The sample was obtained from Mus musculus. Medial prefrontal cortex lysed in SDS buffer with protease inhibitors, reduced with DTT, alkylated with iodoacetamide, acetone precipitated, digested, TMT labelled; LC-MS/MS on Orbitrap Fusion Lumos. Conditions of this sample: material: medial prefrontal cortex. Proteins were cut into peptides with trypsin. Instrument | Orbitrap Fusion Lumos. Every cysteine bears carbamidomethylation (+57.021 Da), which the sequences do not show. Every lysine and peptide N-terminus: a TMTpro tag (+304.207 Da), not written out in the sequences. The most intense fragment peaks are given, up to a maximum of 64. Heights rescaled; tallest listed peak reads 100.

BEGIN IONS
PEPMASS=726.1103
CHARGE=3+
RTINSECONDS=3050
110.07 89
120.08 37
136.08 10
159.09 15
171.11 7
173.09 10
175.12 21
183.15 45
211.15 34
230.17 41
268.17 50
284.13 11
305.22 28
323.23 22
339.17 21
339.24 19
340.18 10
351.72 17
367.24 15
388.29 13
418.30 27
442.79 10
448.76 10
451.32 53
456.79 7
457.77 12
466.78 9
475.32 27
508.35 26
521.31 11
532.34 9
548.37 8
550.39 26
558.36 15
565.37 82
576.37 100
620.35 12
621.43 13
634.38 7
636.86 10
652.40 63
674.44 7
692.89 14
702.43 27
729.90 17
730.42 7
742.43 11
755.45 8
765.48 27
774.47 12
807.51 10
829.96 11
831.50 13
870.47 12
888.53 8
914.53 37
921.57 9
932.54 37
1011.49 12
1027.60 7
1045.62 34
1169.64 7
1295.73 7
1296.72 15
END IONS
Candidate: GLTPTGTLPLGVLSGGK
Estimated confidence: 90%
Modified residues: only the fixed ones; Chemical formula: C86[13C]14H172N20[15N]4O28; Precursor mass error: -1.5 ppm; Source protein: Serine/threonine-protein phosphatase 2B catalytic subunit gamma isoform (Ppp3cc, P48455); Position in protein: 418-434; Protein's organism: Mus musculus; Neutral mass: 2175.309 Da; Stretches of unproven order: G1-L2, P4-T5, P9-L10, G11-V12
Annotation:
* 451.32 = y1
* 508.35 = y2
* 565.37 = y3
* 652.40 = y4
* 765.48 = y5
* 921.57 = y7
* 475.32 = b2
* 576.37 = b3
* 774.47 = b5
* 831.50 = b6
* 932.54 = b7
* 1045.62 = b8
* 634.38 = y4-H2O
* 558.36 = b3-H2O
* 914.53 = b7-H2O
* 1027.60 = b8-H2O
* 548.37 = a3
* 268.17 = int(PLG)
* 367.24 = int(PLGV)
* 305.22 = whole tag